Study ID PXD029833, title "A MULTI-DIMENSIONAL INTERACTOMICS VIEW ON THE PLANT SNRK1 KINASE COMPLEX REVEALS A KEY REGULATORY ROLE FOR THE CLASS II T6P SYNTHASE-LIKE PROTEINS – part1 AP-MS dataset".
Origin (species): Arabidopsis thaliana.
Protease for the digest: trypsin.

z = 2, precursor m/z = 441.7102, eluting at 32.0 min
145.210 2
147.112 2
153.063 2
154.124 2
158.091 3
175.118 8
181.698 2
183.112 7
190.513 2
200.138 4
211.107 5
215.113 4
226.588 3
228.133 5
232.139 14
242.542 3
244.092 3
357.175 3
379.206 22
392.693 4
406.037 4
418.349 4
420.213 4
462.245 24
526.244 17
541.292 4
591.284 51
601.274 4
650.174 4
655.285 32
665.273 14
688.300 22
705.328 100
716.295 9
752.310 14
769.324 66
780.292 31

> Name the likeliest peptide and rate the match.
INEM[+15.9949]FGR (99%)

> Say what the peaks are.
175.12 is y1+ | 232.14 is y2+ | 379.21 is y3+ | 526.24 is y4+ | 655.29 is y5+ | 769.32 is y6+ | 228.13 is b2+ | 357.18 is b3+ | 158.09 is y1-NH3+ | 215.11 is y2-NH3+ | 462.25 is y4-CH4SO+ | 591.28 is y5-CH4SO+ | 705.33 is y6-CH4SO+ | 211.11 is b2-NH3+ | 200.14 is a2+

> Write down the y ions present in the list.
y1, y2, y3, y4, y5 and y6.